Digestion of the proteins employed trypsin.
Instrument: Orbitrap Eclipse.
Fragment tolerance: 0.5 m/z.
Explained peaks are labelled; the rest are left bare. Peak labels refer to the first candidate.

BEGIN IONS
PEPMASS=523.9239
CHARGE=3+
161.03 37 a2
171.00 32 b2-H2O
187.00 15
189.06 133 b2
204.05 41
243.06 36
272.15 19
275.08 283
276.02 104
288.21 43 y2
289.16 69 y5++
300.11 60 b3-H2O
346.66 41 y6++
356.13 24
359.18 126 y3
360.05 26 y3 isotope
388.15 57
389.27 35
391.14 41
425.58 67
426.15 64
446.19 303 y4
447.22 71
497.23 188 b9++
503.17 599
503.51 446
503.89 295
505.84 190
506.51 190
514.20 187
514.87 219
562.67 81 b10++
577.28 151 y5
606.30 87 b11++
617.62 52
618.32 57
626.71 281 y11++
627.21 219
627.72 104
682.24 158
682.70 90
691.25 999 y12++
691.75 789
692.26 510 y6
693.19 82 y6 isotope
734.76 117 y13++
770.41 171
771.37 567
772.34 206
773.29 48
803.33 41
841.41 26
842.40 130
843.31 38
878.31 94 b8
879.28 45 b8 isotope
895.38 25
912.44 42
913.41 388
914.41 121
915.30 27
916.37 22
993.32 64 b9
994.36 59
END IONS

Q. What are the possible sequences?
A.
* TSEFKDGLDMSAIR (confidence 99%)